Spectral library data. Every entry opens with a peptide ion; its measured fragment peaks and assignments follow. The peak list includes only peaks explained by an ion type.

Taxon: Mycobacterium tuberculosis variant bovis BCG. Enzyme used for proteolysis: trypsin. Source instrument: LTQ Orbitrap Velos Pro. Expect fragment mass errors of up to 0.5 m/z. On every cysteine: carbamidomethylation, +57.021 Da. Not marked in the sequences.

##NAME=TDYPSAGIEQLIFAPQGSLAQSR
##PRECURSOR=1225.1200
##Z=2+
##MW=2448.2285
# m/z;Int.;Ion
574.42;0.015;y5
718.49;0.039;y7
787.39;0.017;b8-H2O
805.44;0.027;b8
846.57;0.015;y8
925.62;0.026;y9-H2O
934.51;0.018;b9
943.59;1.000;y9
944.55;0.327;y9 13C
1014.60;0.568;y10
1015.59;0.192;y10 13C
1035.84;0.255;y20(2+)
1044.58;0.016;b10-H2O
1062.50;0.019;b10
1117.37;0.172;y21(2+)
1157.63;0.040;b11-H2O
1161.65;0.495;y11
1162.63;0.222;y11 13C
1175.57;0.113;b11
1176.60;0.044;b11 13C
1270.66;0.045;b12-H2O
1274.74;0.212;y12
1275.79;0.111;y12 13C
1288.64;0.160;b12
1289.68;0.098;b12 13C
1387.86;0.081;y13
1388.83;0.046;y13 13C
1417.79;0.054;b13-H2O
1418.76;0.055;b13-NH3
1435.76;0.185;b13
1436.77;0.099;b13 13C
1488.83;0.130;b14-H2O
1506.76;0.332;b14
1507.80;0.212;b14 13C
1515.93;0.058;y14
1516.89;0.028;y14 13C
1644.92;0.077;y15
1645.88;0.057;y15 13C
1815.09;0.046;y17
1816.06;0.046;y17 13C
END
Reliability: 99%